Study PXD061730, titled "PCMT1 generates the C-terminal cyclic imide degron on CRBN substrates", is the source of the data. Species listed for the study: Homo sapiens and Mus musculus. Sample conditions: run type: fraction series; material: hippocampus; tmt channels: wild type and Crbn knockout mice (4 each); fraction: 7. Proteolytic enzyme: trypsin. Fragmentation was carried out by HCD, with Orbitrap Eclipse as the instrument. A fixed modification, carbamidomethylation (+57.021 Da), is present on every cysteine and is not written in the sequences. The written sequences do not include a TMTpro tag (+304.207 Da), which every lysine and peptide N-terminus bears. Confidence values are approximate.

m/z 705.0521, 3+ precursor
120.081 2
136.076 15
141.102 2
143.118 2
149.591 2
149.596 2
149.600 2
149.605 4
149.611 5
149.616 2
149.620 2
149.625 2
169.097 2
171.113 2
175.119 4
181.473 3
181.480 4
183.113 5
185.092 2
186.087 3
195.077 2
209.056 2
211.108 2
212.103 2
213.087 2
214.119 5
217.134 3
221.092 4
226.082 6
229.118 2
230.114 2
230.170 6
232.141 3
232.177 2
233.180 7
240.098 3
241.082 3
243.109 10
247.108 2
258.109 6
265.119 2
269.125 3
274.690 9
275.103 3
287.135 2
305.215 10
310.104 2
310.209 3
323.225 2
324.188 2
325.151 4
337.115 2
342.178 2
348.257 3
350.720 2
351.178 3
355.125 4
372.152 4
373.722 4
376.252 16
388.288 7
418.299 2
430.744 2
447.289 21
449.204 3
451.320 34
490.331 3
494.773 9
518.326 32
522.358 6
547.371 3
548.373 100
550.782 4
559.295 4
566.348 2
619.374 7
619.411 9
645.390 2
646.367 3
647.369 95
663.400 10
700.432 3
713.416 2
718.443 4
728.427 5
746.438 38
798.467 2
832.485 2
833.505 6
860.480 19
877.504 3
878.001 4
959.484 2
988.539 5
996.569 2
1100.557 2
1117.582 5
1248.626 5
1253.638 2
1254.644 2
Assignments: y1 (451.32) | y2 (548.37) | y2(2+) (274.69) | y3 (663.40) | y5 (833.51) | y6 (996.57) | b1 (376.25) | b2 (447.29) | b3 (518.33) | b4 (647.37) | b5 (746.44) | b6 (860.48) | b7 (988.54) | b8 (1117.58) | y3-18 (645.39) | b5-18 (728.43) | b8-17 (1100.56) | a1 (348.26) | a3 (490.33) | a4 (619.37) | a5 (718.44) | a6 (832.49) | int. GL-28 (143.12) | int. GL (171.11) | int. DP-28 (185.09) | int. EV-18 (211.11) | int. DP (213.09) | int. VN (214.12) | int. YG (221.09) | int. EV (229.12) | int. QE-28 (230.11) | int. QE-18 (240.10) | int. NQ (243.11) | int. QE (258.11) | int. VNQ (342.18) | int. NQE (372.15) | int. YGLD (449.20) | Y immonium (136.08) | cleaved tag (305.22)
Match: AAAEVNQEYGLDPK
How sure: high
Mods: only the fixed ones | Elemental formula: C81[13C]14H151N19[15N]4O30 | Theoretical neutral mass: 2112.1348 Da | Share of listed intensity explained: 72% | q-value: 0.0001 | Protein match: Fumarate hydratase, mitochondrial (Fh, P97807) | Stretches of unproven order: G10-L11